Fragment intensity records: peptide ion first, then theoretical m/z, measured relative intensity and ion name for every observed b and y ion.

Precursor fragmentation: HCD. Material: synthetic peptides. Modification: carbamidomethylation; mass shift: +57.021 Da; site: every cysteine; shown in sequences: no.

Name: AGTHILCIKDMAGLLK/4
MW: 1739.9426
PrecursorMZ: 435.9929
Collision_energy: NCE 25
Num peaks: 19
129.066 3 b2
147.113 23 y1
260.197 23 y2
373.281 7 y3
430.302 36 y4
494.797 5 y9^2
501.340 14 y5
504.619 29 y13^3
532.286 5 b15^3
538.302 30 y14^3
555.292 17 b10^2
557.309 100 y15^3
574.812 6 y10^2
593.341 5 b6
620.812 19 b11^2
631.354 5 y11^2
684.842 12 b13^2
687.896 6 y12^2
747.407 7 y7

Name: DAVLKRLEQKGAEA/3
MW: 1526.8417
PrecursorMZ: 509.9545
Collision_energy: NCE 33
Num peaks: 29
187.071 74 b2
219.098 5 y2
286.140 33 b3
290.135 2 y3
342.214 3 b6^2
347.156 2 y4
398.756 1 b7^2
399.224 2 b4
463.277 3 b8^2
475.251 7 y5
501.272 12 y9^2
527.319 7 b5
565.320 47 y10^2
591.354 4 b10^2
603.310 3 y6
619.864 5 b11^2
621.862 100 y11^2
655.383 11 b12^2
671.396 47 y12^2
683.420 1 b6
706.915 3 y13^2
719.904 5 b13^2
732.352 1 y7
796.504 1 b7
845.436 1 y8
925.547 1 b8
1001.537 1 y9
1053.605 1 b9
1129.632 1 y10

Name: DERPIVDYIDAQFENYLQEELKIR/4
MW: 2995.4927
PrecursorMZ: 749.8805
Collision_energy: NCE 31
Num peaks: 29
175.119 22 y1
245.077 6 b2
288.203 12 y2
401.178 10 b3
413.209 7 b7^2
416.298 15 y3
494.740 17 b8^2
514.809 7 y8^2
529.382 11 y4
596.340 8 y9^2
611.315 22 b5
653.362 21 y10^2
658.425 8 y5
710.383 27 b6
717.883 28 y11^2
787.467 18 y6
791.417 48 y12^2
825.410 100 b7
855.446 24 y13^2
890.965 20 y14^2
915.526 28 y7
948.479 38 y15^2
988.473 79 b8
1028.610 28 y8
1101.557 12 b9
1191.673 15 y9
1216.584 18 b10
1305.716 16 y10
1434.759 6 y11

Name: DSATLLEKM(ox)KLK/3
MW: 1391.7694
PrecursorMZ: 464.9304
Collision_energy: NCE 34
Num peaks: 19
147.113 60 y1
203.066 52 b2
260.197 24 y2
268.167 39 y4^2
332.215 5 y5^2
375.151 3 b4
388.292 10 y3
396.736 8 y6^2
453.278 51 y7^2
509.820 44 y8^2
535.327 20 y4
560.344 100 y9^2
595.862 90 y10^2
639.378 19 y11^2
663.422 22 y5
792.465 36 y6
905.549 32 y7
1018.633 8 y8
1119.681 2 y9

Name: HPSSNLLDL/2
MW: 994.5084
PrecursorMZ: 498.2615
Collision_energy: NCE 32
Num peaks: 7
132.102 72 y1
235.119 60 b2
247.129 71 y2
523.226 68 b5
636.310 100 b6
749.394 28 b7
864.421 27 b8

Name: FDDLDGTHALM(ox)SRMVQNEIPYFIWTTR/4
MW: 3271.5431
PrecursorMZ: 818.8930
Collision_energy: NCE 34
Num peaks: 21
175.119 12 y1
263.103 13 b2
276.167 3 y2
377.214 10 y3
378.130 18 b3
542.285 25 y8^2
563.294 32 y4
606.241 4 b5
649.961 3 b17^3
676.378 22 y5
692.975 3 b18^3
803.853 3 b14^2
823.446 38 y6
853.387 7 b15^2
917.417 11 b16^2
972.406 4 b9
974.438 19 b17^2
986.509 17 y7
1038.959 49 b18^2
1083.562 100 y8
1095.501 11 b19^2

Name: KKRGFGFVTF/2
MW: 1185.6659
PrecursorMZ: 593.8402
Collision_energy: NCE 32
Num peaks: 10
166.086 75 y1
267.134 88 y2
366.202 4 y3
411.243 36 b7^2
460.777 100 b8^2
511.301 89 b9^2
674.410 9 b6
821.478 36 b7
920.547 81 b8
930.483 6 y8

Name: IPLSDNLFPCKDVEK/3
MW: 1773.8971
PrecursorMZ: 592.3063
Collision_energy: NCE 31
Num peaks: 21
147.113 23 y1
211.144 26 b2
276.155 4 y2
375.224 7 y3
438.218 31 y7^2
490.251 7 y4
511.752 8 y8^2
618.346 8 y5
625.316 17 y10^2
640.330 43 b6
682.829 3 y11^2
750.382 4 b13^2
753.414 16 b7
778.376 9 y6
782.887 57 y13^2
831.414 50 y14^2
875.429 100 y7
900.483 8 b8
1022.498 20 y8
1135.582 2 y9
1451.683 3 y12

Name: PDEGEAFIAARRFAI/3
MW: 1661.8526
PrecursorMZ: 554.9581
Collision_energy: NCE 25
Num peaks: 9
132.102 5 y1
213.087 19 b2
342.130 9 b3
568.340 8 y10^2
632.862 5 y11^2
661.372 40 y12^2
725.894 71 y13^2
746.299 2 b7
783.407 100 y14^2

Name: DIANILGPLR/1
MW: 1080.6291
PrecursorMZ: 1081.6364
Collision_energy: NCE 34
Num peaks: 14
175.119 55 y1
229.118 14 b2
300.155 13 b3
385.256 8 y3
414.198 58 b4
442.277 21 y4
527.282 43 b5
555.361 10 y5
640.366 6 b6
668.445 7 y6
697.388 5 b7
782.488 6 y7
853.525 3 y8
966.609 100 y9

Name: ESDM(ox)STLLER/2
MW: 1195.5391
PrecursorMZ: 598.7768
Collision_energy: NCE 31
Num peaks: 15
175.119 31 y1
217.082 14 b2
304.162 40 y2
332.109 6 b3
417.246 58 y3
433.226 5 y7^2
479.144 2 b4
490.740 2 y8^2
530.330 57 y4
534.255 2 y9^2
631.377 62 y5
718.409 100 y6
865.445 14 y7
980.472 12 y8
1067.504 3 y9

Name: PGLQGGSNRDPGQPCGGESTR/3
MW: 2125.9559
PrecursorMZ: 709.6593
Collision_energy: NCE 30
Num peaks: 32
155.081 40 b2
175.119 5 y1
268.166 30 b3
363.199 7 y3
396.224 24 b4
432.187 56 y8^2
434.225 2 b9^2
453.246 2 b5
491.739 28 b10^2
492.241 11 y4
549.263 3 y5
568.776 5 b12^2
573.254 9 y11^2
606.284 11 y6
632.805 47 b13^2
681.331 3 b14^2
708.818 5 y13^2
761.347 3 b15^2
765.839 5 y14^2
766.315 12 y7
809.355 6 y15^2
837.866 20 y16^2
863.368 74 y8
866.377 100 y17^2
930.406 56 y18^2
982.470 11 b10
986.948 12 y19^2
1015.459 35 y20^2
1048.448 2 y10
1136.544 3 b12
1145.500 25 y11
1264.603 16 b13